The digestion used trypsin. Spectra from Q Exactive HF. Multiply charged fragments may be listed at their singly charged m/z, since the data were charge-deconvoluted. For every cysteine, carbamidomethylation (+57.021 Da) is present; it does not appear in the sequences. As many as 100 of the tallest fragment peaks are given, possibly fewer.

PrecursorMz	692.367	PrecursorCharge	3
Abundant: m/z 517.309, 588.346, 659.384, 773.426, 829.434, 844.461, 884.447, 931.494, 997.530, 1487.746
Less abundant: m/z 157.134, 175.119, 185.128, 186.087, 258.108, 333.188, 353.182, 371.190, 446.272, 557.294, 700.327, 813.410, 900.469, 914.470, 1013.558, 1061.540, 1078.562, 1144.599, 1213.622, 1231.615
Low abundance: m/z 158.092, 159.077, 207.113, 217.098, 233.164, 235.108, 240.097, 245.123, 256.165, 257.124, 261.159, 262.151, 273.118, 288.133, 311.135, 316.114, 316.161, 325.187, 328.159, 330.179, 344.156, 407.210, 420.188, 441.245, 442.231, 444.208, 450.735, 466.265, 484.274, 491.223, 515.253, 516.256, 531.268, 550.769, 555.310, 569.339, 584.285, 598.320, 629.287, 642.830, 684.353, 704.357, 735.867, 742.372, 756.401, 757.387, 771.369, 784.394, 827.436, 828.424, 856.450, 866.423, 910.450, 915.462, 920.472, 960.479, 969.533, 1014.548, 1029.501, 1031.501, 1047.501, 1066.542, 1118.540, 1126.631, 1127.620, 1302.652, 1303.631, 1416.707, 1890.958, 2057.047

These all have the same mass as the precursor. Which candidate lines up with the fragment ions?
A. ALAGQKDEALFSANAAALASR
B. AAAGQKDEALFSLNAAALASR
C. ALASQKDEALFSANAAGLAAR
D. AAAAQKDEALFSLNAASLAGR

ALAGQKDEALFSANAAALASR, option A.

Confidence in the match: firm
Annotation: y6 (588.346), y8 (773.426), b9 (884.447), b10 (997.530), y10 (931.494), y5 (517.309), y7 (659.384), y9 (844.461), b15 (1487.746), y4 (446.272), y11 (1078.562), b8 (813.410), a2 (157.134), y3 (333.188), b2 (185.128), b11 (1144.599), b12-H2O (1213.622), y10-NH3 (914.470), y11-NH3 (1061.540), y1 (175.119), int GQ (186.087), y2 (262.151), int AGQ (257.124), int FS-H2O (217.098), b3 (256.165), y8-NH3 (756.401), int FS (235.108), y9-NH3 (827.436), a10 (969.533), b5 (441.245), int SAN (273.118), b14 (1416.707), int SANA (344.156), y1-NH3 (158.092), int SA (159.077), b8++ (407.210), int ANAA (328.159), y19 (1890.958), b13-H2O++ (642.830), int FS-CO (207.113), y11-NH3++ (531.268), int FSAN (420.188), int LF-CO (233.164), b15-NH3++ (735.867), y2-NH3 (245.123), y3-NH3 (316.161), a9 (856.450), int KDEA (444.208), int LF (261.159), int DEA (316.114), b6 (569.339)